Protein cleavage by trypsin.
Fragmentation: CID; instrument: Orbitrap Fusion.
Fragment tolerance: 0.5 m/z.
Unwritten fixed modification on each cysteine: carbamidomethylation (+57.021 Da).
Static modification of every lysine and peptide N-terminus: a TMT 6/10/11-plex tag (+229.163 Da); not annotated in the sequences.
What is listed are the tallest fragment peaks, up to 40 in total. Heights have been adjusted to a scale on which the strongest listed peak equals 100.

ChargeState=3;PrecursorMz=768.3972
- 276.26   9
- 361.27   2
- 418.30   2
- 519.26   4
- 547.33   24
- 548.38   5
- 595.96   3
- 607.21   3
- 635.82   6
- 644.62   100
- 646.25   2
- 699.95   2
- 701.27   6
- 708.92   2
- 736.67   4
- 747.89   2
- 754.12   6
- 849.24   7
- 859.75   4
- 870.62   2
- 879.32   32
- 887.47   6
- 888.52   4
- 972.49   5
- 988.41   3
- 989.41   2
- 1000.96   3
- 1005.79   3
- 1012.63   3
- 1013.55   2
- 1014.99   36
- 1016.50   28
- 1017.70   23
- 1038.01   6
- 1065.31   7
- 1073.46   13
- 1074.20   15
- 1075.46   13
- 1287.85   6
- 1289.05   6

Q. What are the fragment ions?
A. y2 at 276.26 | y5 at 607.21 | y8²⁺ at 595.96 | y9 at 1287.85 | y9²⁺ at 644.62 | y10²⁺ at 708.92 | y13²⁺ at 879.32 | b1 at 361.27 | b2 at 418.30 | b3 at 547.33 | b5 at 701.27 | b6 at 887.47 | b7 at 1016.50 | b11²⁺ at 849.24 | b14²⁺ at 1014.99 | b15²⁺ at 1065.31 | y7-H2O at 1075.46 | y10-H2O²⁺ at 699.95 | a3 at 519.26 | b3 M+1 at 548.38 | b6 M+1 at 888.52 | b7 M+1 at 1017.70

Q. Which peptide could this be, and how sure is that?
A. {"MGEPGWEPPKETTETR": "firm"}

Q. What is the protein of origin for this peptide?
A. Syntaxin 8 (PAPYR_7287, A0ABQ8UJ22), residues 235 to 250.

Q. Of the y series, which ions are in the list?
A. y2, y5, y8, y9, y10 and y13.